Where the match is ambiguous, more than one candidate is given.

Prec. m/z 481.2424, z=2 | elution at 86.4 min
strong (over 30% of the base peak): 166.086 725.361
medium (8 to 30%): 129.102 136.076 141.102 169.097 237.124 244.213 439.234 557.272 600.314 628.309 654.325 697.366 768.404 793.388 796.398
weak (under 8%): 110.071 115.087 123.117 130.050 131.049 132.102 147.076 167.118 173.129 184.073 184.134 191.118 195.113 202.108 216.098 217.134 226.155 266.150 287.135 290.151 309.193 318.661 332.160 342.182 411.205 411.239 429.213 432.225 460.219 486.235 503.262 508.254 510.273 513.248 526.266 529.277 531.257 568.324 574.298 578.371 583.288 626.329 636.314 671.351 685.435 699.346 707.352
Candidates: {"APPPFSGAAF": "firm, 99%"}
Modified residues: none | Formula: C47H64N10O12 | Monoisotopic mass: 960.4705 Da | Mass error: -0.3 ppm | Bond coverage: 6 of 9
Peak assignments: a_2 at 141.102 | y_1 at 166.086 | int. PP-CO at 167.118 | b_2 at 169.097 | int. PP at 195.113 | int. SGA at 216.098 | y_2 at 237.124 | b_3 at 266.150 | int. SGAA at 287.135 | y_3-H2O at 290.151 | int. PFS at 332.160 | int. PPF at 342.182 | int. PPFS at 429.213 | int. PPPF at 439.234 | int. PFSGA at 460.219 | int. PPFSG at 486.235 | b_5 at 510.273 | int. PPPFS at 526.266 | int. PFSGAA at 531.257 | int. PPFSGA at 557.272 | int. PPPFSG at 583.288 | a_7 at 626.329 | b_7-H2O at 636.314 | b_7 at 654.325 | a_8 at 697.366 | b_8-H2O at 707.352 | b_8 at 725.361 | a_9 at 768.404 | y_8 at 793.388 | b_9 at 796.398

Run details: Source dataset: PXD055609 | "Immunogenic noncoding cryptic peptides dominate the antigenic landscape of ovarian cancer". The specimen is from Homo sapiens. Sample details: clinical group: metastatic ovarian cancer; extract: HLA class I immunopeptidome. No protease was added before measurement. Setup: Orbitrap Eclipse, HCD.